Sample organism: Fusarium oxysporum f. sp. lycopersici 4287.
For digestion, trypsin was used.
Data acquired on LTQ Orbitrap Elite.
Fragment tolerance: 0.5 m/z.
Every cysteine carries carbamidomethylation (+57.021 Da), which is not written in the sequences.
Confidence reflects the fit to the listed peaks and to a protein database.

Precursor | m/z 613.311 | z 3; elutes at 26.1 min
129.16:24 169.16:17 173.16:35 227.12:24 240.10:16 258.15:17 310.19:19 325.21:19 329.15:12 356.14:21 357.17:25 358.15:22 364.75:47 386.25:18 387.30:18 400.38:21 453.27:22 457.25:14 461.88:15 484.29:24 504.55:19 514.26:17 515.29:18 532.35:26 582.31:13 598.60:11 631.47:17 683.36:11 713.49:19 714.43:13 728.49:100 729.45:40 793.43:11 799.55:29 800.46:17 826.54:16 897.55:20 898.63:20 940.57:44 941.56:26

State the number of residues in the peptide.
Residue count: 16.

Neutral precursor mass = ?
1836.911 Da, found by subtracting 1.00728 from the m/z and multiplying the difference by 3.

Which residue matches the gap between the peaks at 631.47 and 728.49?
The gap is 97.02, which matches proline (P), residue mass 97.05.

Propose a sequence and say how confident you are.
KEPEPETEVAPVQQEK - 0.99

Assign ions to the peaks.
y4 (532.35); y5 (631.47); y6 (728.49); y6++ (364.75); y7 (799.55); y7++ (400.38); b4 (484.29); b8 (940.57); y1-H2O (129.16); y3-H2O (386.25); y3-NH3 (387.30); y4-NH3 (515.29); b7-H2O (793.43); b8-H2O++ (461.88); b2 or y2-H2O (258.15); y9++ or y4-H2O (514.26); y6 iso1 (729.45); y7 iso1 (800.46); b8 iso1 (941.56)

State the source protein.
Rasp f 7 allergen (FOXG_05151, A0A0J9UT63), residues 106 to 121.

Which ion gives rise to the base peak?
m/z 728.49 represents y6, namely the last 6 residues (PVQQEK), charge 1+.